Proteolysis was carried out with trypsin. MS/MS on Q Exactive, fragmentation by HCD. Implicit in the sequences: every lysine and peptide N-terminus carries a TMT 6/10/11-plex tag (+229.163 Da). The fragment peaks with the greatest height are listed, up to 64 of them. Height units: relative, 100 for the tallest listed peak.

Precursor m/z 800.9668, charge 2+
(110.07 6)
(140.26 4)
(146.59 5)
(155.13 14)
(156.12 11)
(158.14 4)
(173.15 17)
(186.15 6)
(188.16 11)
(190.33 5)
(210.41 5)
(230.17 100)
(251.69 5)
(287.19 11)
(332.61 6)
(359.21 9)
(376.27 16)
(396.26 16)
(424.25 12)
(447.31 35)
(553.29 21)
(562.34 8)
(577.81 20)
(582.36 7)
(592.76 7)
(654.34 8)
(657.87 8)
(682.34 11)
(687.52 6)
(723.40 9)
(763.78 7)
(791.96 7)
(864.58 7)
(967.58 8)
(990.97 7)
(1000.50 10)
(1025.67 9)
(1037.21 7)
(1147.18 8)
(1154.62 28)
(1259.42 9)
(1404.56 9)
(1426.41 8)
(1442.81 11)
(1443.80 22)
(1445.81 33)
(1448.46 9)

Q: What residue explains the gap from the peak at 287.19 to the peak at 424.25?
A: Spacing 137.06 -> histidine (H), residue mass 137.06.

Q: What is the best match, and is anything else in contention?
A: GHEEKDAK [confident]

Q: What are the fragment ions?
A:
- 376.27: y1
- 447.31: y2
- 562.34: y3
- 657.87: y7 2+
- 287.19: b1
- 424.25: b2
- 553.29: b3
- 682.34: b4
- 1154.62: b6
- 577.81: b6 2+
- 396.26: a2
- 654.34: a4
- 791.96: parent-H2O 2+
- 110.07: imm. H
- 230.17: cleaved tag

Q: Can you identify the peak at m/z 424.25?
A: You are looking at b2 at m/z 424.25, which corresponds to the first 2 residues (GH), charge 1+.

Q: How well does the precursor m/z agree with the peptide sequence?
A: The mass error is +0.1 ppm, as the calculated m/z is 800.9667.

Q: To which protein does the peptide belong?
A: NADPH-dependent aldehyde reductase 1 (KIW84_030484, A0A9D4XPH4, Pisum sativum), residues 76 to 83.

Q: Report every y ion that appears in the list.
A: y1, y2, y3 and y7.